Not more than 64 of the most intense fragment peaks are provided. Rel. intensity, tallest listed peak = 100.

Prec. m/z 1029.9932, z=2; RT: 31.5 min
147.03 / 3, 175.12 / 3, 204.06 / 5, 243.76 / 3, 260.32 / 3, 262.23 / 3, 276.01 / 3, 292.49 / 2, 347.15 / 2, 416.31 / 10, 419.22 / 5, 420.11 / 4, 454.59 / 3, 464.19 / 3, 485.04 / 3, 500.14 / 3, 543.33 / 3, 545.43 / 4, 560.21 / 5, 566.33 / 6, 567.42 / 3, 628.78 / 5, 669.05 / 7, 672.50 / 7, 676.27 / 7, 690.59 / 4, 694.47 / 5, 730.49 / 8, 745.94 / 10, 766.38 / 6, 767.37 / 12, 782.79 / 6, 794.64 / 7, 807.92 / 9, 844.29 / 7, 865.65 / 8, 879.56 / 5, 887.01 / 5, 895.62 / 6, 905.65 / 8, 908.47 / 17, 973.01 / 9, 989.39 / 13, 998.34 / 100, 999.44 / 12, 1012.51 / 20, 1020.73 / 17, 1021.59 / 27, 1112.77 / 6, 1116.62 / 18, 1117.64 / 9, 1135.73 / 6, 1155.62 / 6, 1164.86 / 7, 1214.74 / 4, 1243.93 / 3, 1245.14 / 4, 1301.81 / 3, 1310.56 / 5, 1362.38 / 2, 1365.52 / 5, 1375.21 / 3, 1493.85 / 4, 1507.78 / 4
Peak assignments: 147.03: y1 +K, 419.22: y4 +GQS, 566.33: y5 +F, 694.47: y6 +Q, 908.47: y20^2+, 1493.85: b17, 545.43: b6-17, 1020.73: prec-18^2+, 567.42: y5 iso1
Peptide: RSGGGM(ox)GGPGGPGNPLQFGQSK (confidence 90%)
Calculated mass: 2057.9701 Da; Precursor mass error: +0.8 ppm; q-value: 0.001; Order taken from the database: R1-S2, G3-L16, G19-S21

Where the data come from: Sampled organism(s): Arabidopsis thaliana. The peptides come from proteins digested with trypsin. Which instrument? Orbitrap Fusion. MS2 resolution: low (0.5 m/z tolerance).